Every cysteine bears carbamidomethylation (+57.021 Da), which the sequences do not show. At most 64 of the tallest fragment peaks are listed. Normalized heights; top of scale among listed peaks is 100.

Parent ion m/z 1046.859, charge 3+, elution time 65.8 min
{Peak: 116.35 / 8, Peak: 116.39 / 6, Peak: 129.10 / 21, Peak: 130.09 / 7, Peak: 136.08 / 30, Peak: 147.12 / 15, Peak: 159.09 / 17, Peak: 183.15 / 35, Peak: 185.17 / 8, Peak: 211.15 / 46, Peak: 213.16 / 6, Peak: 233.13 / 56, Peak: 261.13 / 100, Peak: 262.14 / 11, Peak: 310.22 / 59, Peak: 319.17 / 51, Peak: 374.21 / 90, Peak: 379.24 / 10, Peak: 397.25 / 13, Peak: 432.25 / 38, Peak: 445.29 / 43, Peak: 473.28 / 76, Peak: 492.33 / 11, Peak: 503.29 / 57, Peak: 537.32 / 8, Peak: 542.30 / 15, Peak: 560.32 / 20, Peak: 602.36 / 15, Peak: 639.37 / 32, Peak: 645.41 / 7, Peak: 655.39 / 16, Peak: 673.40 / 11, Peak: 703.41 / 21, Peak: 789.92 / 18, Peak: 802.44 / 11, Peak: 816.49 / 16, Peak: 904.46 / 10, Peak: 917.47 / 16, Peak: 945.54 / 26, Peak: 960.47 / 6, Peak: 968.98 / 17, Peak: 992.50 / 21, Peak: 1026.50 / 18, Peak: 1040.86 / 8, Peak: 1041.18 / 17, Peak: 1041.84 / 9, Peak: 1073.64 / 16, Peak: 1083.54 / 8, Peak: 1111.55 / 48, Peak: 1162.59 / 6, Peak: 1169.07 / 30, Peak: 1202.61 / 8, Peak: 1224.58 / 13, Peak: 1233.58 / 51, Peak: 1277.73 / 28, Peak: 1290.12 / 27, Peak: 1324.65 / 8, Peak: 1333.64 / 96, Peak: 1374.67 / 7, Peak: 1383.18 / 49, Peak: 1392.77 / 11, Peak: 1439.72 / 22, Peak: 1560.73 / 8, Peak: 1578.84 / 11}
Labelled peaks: 147.12 (y1+ +K) | 319.17 (y3+ +GD) | 432.25 (y4+ +L) | 503.29 (y5+ +A) | 602.36 (y6+ +V) | 703.41 (y7+ +T) | 816.49 (y8+ +L) | 945.54 (y9+ +E) | 1073.64 (y10+ +K) | 537.32 (y10++) | 1277.73 (y12+ +GF) | 639.37 (y12++) | 1392.77 (y13+ +D) | 1578.84 (y14+ +W) | 789.92 (y14++) | 904.46 (y16++ +ND) | 968.98 (y17++ +E) | 1026.50 (y18++ +D) | 1111.55 (y20++ +GL) | 1169.07 (y21++ +D) | 1233.58 (y22++ +E) | 1290.12 (y23++ +I) | 1333.64 (y24++ +S) | 1383.18 (y25++ +V) | 1439.72 (y26++ +I) | 992.50 (y27+++ +P) | 261.13 (b2+ +YP) | 374.21 (b3+ +I) | 473.28 (b4+ +V) | 560.32 (b5+ +S) | 673.40 (b6+ +I) | 802.44 (b7+ +E) | 917.47 (b8+ +D) | 1202.61 (b11+ +GLD) | 1560.73 (b14+ +END) | 129.10 (y1-H2O+) | 130.09 (y1-NH3+) | 960.47 (y17-NH3++) | 1224.58 (y22-H2O++) | 1324.65 (y24-H2O++) | 1374.67 (y25-NH3++) | 542.30 (b5-H2O+) | 655.39 (b6-H2O+) | 233.13 (a2+) | 445.29 (a4+) | 645.41 (a6+) | 1040.86 (precursor-H2O+++) | 1041.18 (precursor-NH3+++) | 183.15 (PI-CO internal) | 185.17 (IV-CO internal) | 211.15 (PI internal) | 213.16 (IV internal) | 310.22 (PIV internal) | 397.25 (PIVS internal) | 136.08 (immonium Y) | 159.09 (immonium W)
First choice: YPIVSIEDGLDENDWDGFKELTVALGDK
Match confidence: 99%
Could also be: none
Monoisotopic mass: 3137.5081 Da
Bonds covered: 23 of 27
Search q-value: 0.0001
Protein match: Enolase (eno, A0A1D2K5L8)
Residues: 282-309
Residues whose order the peaks leave open: G9-L10, N13-D14, G17-F18, G26-D27

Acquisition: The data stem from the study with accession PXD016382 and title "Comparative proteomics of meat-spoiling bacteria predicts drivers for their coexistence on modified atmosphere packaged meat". Recorded for this sample: material: bacterial cells; medium: meat simulation medium; time: exponential growth phase. Digested with trypsin. Fragment spectra were generated by HCD and measured on Q Exactive HF-X.